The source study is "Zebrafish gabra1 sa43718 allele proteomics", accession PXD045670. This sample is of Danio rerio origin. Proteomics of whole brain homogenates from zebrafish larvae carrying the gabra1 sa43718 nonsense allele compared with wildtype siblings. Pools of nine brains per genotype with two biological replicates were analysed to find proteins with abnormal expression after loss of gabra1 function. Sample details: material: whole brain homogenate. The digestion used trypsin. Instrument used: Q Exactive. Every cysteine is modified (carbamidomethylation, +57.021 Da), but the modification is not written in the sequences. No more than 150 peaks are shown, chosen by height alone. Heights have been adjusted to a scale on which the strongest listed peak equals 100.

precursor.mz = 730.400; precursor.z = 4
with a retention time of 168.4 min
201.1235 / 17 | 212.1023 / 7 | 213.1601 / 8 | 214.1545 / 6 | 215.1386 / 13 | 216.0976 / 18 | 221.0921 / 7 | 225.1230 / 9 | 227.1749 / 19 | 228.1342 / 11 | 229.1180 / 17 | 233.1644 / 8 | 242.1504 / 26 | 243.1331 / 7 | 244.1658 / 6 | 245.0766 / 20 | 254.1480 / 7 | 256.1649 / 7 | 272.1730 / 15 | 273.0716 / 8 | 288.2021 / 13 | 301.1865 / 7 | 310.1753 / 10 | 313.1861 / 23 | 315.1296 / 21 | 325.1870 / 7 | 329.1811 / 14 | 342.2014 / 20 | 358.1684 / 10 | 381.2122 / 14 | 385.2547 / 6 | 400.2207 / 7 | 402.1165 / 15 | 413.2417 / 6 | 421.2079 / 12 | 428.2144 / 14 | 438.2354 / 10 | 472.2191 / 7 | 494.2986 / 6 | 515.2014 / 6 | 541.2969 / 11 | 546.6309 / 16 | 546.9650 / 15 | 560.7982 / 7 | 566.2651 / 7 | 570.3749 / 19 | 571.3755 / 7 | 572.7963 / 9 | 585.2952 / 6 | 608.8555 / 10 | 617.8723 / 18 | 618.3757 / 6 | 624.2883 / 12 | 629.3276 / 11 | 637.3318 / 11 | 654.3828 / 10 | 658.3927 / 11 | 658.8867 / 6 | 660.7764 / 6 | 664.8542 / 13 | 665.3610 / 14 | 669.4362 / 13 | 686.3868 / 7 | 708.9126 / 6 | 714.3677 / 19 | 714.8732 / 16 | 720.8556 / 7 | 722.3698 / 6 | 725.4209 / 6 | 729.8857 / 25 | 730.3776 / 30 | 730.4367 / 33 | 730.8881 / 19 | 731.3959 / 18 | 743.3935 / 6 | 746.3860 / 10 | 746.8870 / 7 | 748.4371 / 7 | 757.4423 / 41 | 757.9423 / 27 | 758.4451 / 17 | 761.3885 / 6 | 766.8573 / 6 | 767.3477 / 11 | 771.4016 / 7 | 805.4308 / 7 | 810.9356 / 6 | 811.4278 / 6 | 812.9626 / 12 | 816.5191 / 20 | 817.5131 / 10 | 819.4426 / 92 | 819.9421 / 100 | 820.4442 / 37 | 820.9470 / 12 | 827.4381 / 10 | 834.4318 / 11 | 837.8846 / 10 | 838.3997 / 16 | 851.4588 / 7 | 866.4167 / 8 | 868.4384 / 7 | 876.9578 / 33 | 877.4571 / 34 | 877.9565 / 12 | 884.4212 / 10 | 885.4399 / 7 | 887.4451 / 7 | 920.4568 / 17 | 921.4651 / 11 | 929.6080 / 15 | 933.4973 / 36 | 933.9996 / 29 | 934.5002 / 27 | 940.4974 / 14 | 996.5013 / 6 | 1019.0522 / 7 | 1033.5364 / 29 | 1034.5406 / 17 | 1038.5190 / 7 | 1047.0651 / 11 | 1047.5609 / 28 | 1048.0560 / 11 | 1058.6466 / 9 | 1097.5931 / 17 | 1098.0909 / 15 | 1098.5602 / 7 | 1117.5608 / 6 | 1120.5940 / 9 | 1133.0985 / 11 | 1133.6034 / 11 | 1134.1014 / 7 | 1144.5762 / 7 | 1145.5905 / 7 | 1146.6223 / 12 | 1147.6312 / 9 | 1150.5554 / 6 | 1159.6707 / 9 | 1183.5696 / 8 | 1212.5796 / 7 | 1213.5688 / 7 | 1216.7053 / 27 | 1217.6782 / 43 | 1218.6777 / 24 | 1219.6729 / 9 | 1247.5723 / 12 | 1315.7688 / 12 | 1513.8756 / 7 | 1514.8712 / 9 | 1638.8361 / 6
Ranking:
* LLDAQIATGGIIDPINSHRVPNEIAYK: very strong
Modified residues: none | Formula: C130H212N36O40 | Intensity explained: 39% | Bond coverage: 16 of 26 | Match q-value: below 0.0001 | Residues the ladder does not order: P14-I15, N16-R19, P21-E23, Y26-K27
Interpreted peaks: int(TGG) 216.0976 | b2 227.1749 | int(GGI) 228.1342 | y2 310.1753 | int(AQI) 313.1861 | int(DAQ) 315.1296 | int(PIN) 325.1870 | int(TGGI) 329.1811 | b3 342.2014 | y3 381.2122 | b4 413.2417 | int(LDAQ) 428.2144 | y4 494.2986 | b5 541.2969 | y14+++ 546.6309 | y14+++ isotope 546.9650 | b6 654.3828 | y12++ 714.3677 | y12++ isotope 714.8732 | b7 725.4209 | y14-NH3++ 810.9356 | y14++ 819.4426 | y14++ isotope 819.9421 | y14++ 2nd isotope 820.4442 | y14++ 3rd isotope 820.9470 | y7 834.4318 | y15-NH3++ 868.4384 | y15++ 876.9578 | y15++ isotope 877.4571 | y15++ 2nd isotope 877.9565 | y8 933.4973 | y8 isotope 934.5002 | b10 940.4974 | y19++ 1047.0651 | y19++ isotope 1047.5609 | y19++ 2nd isotope 1048.0560 | y20++ 1097.5931 | y20++ isotope 1098.0909 | y21++ 1133.0985 | y21++ isotope 1133.6034 | y21++ 2nd isotope 1134.1014